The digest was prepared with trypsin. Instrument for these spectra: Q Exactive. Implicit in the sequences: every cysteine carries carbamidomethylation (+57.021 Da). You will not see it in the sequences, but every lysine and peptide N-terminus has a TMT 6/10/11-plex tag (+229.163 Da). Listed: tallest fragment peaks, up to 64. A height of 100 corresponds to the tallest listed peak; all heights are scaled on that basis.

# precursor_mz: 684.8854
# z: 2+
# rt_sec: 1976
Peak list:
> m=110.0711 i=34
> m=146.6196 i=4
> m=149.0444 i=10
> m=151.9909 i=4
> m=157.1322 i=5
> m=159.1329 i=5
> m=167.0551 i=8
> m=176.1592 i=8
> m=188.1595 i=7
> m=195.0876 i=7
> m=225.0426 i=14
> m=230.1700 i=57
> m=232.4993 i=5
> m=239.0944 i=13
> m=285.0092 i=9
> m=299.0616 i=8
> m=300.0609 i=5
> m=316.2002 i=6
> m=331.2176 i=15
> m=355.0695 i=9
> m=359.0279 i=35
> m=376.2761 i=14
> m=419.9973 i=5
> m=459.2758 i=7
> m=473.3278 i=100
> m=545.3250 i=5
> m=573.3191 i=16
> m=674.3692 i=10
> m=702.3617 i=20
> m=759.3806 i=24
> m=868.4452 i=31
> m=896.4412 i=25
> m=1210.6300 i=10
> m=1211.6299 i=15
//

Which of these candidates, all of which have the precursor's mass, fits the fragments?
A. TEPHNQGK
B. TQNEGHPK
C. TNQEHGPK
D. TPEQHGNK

B fits best. The b and y ions that match come to 2 for A, 8 for B, 6 for C and 2 for D.

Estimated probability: 99%
Fragment matches: 376.2761 = y1+ | 473.3278 = y2+ | 331.2176 = b1+ | 459.2758 = b2+ | 573.3191 = b3+ | 702.3617 = b4+ | 759.3806 = b5+ | 896.4412 = b6+ | 545.3250 = a3+ | 674.3692 = a4+ | 868.4452 = a6+ | 195.0876 = internal-GH | 110.0711 = Imm-H | 230.1700 = tag ion